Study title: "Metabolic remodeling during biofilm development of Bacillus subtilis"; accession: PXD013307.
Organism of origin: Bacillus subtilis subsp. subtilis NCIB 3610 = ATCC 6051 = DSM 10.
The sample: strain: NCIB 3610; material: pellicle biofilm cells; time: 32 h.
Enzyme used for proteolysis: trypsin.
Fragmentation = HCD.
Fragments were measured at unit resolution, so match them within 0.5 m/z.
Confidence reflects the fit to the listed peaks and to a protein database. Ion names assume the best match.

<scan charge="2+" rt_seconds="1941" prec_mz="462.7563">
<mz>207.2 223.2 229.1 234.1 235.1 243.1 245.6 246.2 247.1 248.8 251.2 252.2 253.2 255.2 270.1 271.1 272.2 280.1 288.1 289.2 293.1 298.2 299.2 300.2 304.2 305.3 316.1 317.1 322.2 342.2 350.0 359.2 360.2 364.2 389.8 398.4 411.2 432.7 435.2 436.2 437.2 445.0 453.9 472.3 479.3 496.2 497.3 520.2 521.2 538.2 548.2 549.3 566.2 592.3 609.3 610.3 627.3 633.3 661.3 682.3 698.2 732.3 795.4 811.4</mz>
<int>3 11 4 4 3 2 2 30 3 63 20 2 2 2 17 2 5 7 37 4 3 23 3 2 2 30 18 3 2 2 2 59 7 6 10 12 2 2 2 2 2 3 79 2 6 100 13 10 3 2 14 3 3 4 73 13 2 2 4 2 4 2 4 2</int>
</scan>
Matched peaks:
y_2 +AR: 246.2
y_3 +I: 359.2
y_4 +H: 496.2
y_4 2+: 248.8
y_5 +L: 609.3
y_5 2+: 305.3
y_6 +W: 795.4
y_6 2+: 398.4
b_2 +EW: 316.1
b_4 +LH: 566.2
y_2-NH3: 229.1
y_3-NH3: 342.2
y_4-NH3: 479.3
y_5-NH3: 592.3
b_2-H2O: 298.2
b_4-H2O: 548.2
b_5-H2O: 661.3
a_2: 288.1
precursor-H2O 2+: 453.9
y_3 M+1: 360.2
y_4 M+1: 497.3
b_4-H2O M+1: 549.3
y_5 M+1: 610.3
Peptide candidates:
#1 EWLHIAR (prob. 0.99)
Modified residues: none | Elemental formula: C43H65N13O10 | Calculated monoisotopic mass: 923.4977 Da | Precursor mass error: +0.3 ppm | Source protein: 2-oxoglutarate dehydrogenase E1 component (odhA, P23129) | Location: 848-854 | Organism: Bacillus subtilis | Measured neutral mass: 923.498 Da | Order not shown by the fragments: A6-R7